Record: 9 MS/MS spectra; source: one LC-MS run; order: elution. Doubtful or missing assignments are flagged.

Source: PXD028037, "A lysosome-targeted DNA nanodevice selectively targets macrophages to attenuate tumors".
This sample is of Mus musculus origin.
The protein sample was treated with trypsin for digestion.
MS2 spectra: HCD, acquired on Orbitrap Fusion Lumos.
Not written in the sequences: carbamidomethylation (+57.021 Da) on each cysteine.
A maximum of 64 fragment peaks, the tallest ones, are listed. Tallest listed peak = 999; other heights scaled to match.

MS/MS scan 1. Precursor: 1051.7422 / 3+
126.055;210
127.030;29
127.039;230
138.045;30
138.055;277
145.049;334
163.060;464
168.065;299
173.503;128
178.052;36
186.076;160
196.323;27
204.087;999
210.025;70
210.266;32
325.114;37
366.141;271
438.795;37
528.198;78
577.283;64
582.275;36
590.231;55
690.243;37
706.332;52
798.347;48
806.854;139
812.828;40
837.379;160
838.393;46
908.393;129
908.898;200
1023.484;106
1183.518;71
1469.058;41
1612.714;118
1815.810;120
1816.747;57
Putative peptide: SDIN(HexNAc2Hex7)CSVMEATEEK, fairly confident, 90%
Monoisotopic mass: 3152.2042 Da
Protein's organism: Mus musculus
Neutral mass: 3152.205 Da
Fragment ions: {"HexNAc fragment": 138.06, "HexNAc-2H2O": 168.07, "HexNAc-H2O": 186.08, "HexNAc": 204.09, "HexHexNAc": 366.14, "Hex2HexNAc": 528.20, "y5": 577.28, "b5": 590.23, "y6": 706.33, "Y0^2+": 806.85, "y7": 837.38, "Y1^2+": 908.39, "Y1^2+ iso1": 908.90, "y9": 1023.48, "y10": 1183.52, "Y0": 1612.71}

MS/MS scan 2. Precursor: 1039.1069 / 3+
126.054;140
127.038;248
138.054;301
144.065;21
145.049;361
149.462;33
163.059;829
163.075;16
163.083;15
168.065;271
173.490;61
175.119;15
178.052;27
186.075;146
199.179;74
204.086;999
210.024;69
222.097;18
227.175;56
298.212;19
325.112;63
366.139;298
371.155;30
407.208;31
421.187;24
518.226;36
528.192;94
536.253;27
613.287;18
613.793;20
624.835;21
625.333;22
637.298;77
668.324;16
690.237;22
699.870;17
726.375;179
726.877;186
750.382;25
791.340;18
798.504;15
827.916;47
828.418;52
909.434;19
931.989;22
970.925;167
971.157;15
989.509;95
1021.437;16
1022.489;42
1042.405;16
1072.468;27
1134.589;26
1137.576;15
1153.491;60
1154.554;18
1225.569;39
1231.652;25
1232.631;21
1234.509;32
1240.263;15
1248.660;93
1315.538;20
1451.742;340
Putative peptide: LIASN(HexNAc2Hex9)ITETMR selected as M+2, fairly confident, 90%
Monoisotopic mass: 3112.2885 Da
Protein's organism: Mus musculus
Neutral mass: 3114.299 Da (M+2 peak)
Fragment ions: {"HexNAc fragment": 138.05, "HexNAc fragment": 144.07, "HexNAc-2H2O": 168.07, "y1": 175.12, "HexNAc-H2O": 186.08, "a2": 199.18, "HexNAc": 204.09, "b2": 227.18, "b3": 298.21, "HexHexNAc": 366.14, "y3": 407.21, "Hex2HexNAc": 528.19, "y4": 536.25, "Y0^2+": 624.84, "Y0^2+ iso1": 625.33, "y5": 637.30, "Y1^2+": 726.38, "Y1^2+ iso1": 726.88, "y6": 750.38, "Y2^2+": 827.92, "Y2^2+ iso1": 828.42, "y9": 1022.49, "Y0": 1248.66, "Y1": 1451.74}

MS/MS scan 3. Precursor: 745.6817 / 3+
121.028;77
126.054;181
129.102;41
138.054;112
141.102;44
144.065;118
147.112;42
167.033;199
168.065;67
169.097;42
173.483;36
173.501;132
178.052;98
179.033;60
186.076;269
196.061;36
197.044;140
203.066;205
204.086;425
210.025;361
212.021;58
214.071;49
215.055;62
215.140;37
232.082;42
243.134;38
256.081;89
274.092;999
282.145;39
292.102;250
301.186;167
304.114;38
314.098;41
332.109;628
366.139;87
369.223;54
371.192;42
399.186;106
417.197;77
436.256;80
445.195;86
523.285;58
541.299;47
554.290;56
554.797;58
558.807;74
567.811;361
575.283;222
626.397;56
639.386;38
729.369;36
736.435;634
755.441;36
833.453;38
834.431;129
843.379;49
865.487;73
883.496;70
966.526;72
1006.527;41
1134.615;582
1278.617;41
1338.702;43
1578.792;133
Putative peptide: SDEIPATEPPQLPGK + O-linked sugar of composition HexNAc1Hex1NeuAc1 (+656.228 Da) (site open), fairly confident, 90%
Neutral mass: 2234.023 Da
Fragment ions: {"y1-H2O": 129.10, "HexNAc fragment": 138.05, "int(PA-CO)": 141.10, "HexNAc fragment": 144.07, "y1": 147.11, "HexNAc-2H2O": 168.07, "int(PA)": 169.10, "HexNAc-H2O": 186.08, "b2": 203.07, "HexNAc": 204.09, "int(EI-CO)": 215.14, "int(EI)": 243.13, "NeuAc-H2O": 274.09, "NeuAc": 292.10, "y3": 301.19, "a3": 304.11, "b3-H2O": 314.10, "b3": 332.11, "HexHexNAc": 366.14, "int(PATE)": 399.19, "a4": 417.20, "int(PPQL)": 436.26, "b4": 445.20, "y11-H2O^2+": 558.81, "y11^2+": 567.81, "y6": 639.39, "y7": 736.44, "b8": 843.38, "y8": 865.49, "y9": 966.53, "y11": 1134.62, "b12": 1278.62, "Y0": 1578.79}

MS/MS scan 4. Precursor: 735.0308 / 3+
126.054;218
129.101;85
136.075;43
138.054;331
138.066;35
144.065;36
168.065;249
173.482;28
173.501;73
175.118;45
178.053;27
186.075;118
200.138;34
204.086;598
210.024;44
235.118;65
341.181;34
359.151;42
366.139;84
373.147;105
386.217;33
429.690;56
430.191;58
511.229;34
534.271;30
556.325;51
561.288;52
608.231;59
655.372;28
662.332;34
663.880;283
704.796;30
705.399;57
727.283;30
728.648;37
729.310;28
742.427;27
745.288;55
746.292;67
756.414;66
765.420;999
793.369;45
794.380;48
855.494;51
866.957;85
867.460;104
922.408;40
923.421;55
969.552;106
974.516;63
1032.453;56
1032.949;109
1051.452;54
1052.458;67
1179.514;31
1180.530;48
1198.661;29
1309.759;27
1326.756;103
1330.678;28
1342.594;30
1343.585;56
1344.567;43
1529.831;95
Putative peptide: KAWGISVLNPNK carrying about 876 Da of N-glycan of unsettled composition, fairly confident, 90%
Neutral mass: 2202.071 Da
Fragment ions: {"y1-H2O": 129.10, "HexNAc fragment": 138.05, "HexNAc fragment": 144.07, "HexNAc-2H2O": 168.07, "HexNAc-H2O": 186.08, "b2": 200.14, "HexNAc": 204.09, "y3-NH3": 341.18, "HexHexNAc": 366.14, "b3": 386.22, "b5": 556.33, "Y0^2+": 663.88, "b7": 742.43, "Y1^2+": 765.42, "b8": 855.49, "Y2^2+": 866.96, "Y2^2+ iso1": 867.46, "b9": 969.55, "y11": 1198.66, "Y0": 1326.76, "Y1": 1529.83}

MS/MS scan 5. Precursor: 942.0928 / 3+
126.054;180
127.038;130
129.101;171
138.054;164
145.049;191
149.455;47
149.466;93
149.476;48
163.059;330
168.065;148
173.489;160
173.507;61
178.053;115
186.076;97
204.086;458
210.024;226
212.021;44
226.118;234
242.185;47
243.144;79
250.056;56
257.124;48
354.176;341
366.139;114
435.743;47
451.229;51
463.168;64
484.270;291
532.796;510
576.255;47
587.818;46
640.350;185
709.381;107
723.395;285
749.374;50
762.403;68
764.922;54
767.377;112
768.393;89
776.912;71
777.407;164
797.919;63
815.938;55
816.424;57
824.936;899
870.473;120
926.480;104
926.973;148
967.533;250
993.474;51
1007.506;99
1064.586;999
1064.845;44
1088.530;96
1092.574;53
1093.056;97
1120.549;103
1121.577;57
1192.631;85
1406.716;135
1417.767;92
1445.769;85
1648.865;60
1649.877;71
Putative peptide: no confident match
Neutral mass: 2823.257 Da

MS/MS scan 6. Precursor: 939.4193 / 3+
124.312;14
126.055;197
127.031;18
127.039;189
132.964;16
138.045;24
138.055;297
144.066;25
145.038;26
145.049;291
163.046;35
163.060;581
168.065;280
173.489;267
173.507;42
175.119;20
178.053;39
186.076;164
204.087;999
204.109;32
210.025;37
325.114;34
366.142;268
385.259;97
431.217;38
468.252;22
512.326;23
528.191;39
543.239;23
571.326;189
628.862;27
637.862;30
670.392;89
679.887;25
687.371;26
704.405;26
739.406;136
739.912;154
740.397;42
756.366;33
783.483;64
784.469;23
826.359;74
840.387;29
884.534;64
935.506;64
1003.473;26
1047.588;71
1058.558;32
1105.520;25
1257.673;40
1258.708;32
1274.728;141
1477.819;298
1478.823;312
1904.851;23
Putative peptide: LN(HexNAc2Hex7)YTLVGEPLR selected as M+1, fairly confident, 90%
Monoisotopic mass: 2814.2316 Da
Neutral mass: 2815.236 Da (M+1 peak)
Fragment ions: {"HexNAc fragment": 138.06, "HexNAc fragment": 144.07, "HexNAc-2H2O": 168.07, "y1": 175.12, "HexNAc-H2O": 186.08, "HexNAc": 204.09, "HexHexNAc": 366.14, "y3": 385.26, "Hex2HexNAc": 528.19, "y5": 571.33, "Y0^2+": 637.86, "y6": 670.39, "b6-NH3": 687.37, "b6": 704.41, "Y1^2+": 739.41, "Y1^2+ iso1": 739.91, "y7": 783.48, "y8": 884.53, "y9": 1047.59, "Y0": 1274.73, "Y1": 1477.82, "Y1 iso1": 1478.82}

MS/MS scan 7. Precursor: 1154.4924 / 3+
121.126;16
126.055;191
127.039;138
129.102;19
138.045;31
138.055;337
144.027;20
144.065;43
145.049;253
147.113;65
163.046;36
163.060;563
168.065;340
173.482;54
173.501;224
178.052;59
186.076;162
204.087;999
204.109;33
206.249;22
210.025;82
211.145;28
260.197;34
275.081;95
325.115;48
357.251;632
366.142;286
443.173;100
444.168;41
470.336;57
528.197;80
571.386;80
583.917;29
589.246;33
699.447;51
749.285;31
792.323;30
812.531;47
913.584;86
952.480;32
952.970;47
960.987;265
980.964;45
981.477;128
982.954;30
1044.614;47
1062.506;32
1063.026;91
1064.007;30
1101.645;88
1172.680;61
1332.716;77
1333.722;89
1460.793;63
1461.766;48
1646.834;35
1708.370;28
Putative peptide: N(HexNAc2Hex7)CSVQCAGMTLQTIPLK, fairly confident, 90%
Monoisotopic mass: 3460.4552 Da
Protein's organism: Mus musculus
Neutral mass: 3460.455 Da
Fragment ions: {"y1-H2O": 129.10, "HexNAc fragment": 138.06, "HexNAc fragment": 144.07, "y1": 147.11, "HexNAc-2H2O": 168.07, "HexNAc-H2O": 186.08, "HexNAc": 204.09, "int(IP)": 211.15, "y2": 260.20, "b2": 275.08, "y3": 357.25, "HexHexNAc": 366.14, "b4-H2O": 443.17, "y4": 470.34, "Hex2HexNAc": 528.20, "y5": 571.39, "b5": 589.25, "y6": 699.45, "b6": 749.29, "y7": 812.53, "y8": 913.58, "Y0^2+": 960.99, "y9": 1044.61, "Y1^2+": 1062.51, "y10": 1101.65, "y11": 1172.68, "y12": 1332.72, "y12 iso1": 1333.72}

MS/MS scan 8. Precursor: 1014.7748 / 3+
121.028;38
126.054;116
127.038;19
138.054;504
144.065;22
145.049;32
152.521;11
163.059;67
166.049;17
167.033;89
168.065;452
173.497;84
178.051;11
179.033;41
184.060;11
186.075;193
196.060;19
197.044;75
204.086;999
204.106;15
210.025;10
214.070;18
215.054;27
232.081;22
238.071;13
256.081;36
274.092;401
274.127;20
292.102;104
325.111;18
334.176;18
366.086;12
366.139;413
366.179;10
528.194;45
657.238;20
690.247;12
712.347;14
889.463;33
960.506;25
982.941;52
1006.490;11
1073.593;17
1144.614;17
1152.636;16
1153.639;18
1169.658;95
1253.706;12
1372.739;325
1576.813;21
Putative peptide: unidentified
Neutral mass: 3041.303 Da

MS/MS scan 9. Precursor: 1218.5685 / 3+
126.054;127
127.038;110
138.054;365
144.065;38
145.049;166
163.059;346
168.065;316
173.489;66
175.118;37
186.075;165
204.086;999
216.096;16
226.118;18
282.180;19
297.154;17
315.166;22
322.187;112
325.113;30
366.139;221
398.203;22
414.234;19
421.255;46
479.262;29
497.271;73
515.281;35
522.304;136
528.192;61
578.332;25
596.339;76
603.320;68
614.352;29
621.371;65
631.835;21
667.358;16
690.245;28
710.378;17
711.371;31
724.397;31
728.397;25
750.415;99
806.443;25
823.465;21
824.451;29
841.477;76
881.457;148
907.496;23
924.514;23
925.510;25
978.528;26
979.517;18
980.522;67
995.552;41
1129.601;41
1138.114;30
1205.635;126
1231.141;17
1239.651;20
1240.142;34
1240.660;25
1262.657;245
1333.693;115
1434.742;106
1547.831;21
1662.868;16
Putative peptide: VSINTVN(HexNAc2Hex6)LTAGPQVMEVTVFR, fairly confident, 90%
Monoisotopic mass: 3652.6799 Da
Protein's organism: Mus musculus
Neutral mass: 3652.684 Da
Fragment ions: {"HexNAc fragment": 138.05, "HexNAc fragment": 144.07, "HexNAc-2H2O": 168.07, "y1": 175.12, "HexNAc-H2O": 186.08, "HexNAc": 204.09, "int(NT)": 216.10, "int(PQ)": 226.12, "b3-H2O": 282.18, "int(SIN-H2O)": 297.15, "int(SIN)": 315.17, "y2": 322.19, "HexHexNAc": 366.14, "b4": 414.23, "y3": 421.26, "b5-H2O": 497.27, "b5": 515.28, "y4": 522.30, "Hex2HexNAc": 528.19, "b6-H2O": 596.34, "y10^2+": 603.32, "b6": 614.35, "y5": 621.37, "y11^2+": 631.84, "b7-H2O": 710.38, "b7-NH3": 711.37, "b7": 728.40, "y6": 750.42, "b8-H2O": 823.47, "b8-NH3": 824.45, "b8": 841.48, "y7": 881.46, "b9-H2O": 924.51, "b9-H2O iso1": 925.51, "y18-H2O^2+": 979.52, "y8": 980.52, "b10-H2O": 995.55, "Y0^2+": 1138.11, "y10": 1205.64, "Y1^2+": 1239.65, "Y1^2+ iso1": 1240.14, "y11": 1262.66, "y12": 1333.69, "y13": 1434.74, "y14": 1547.83}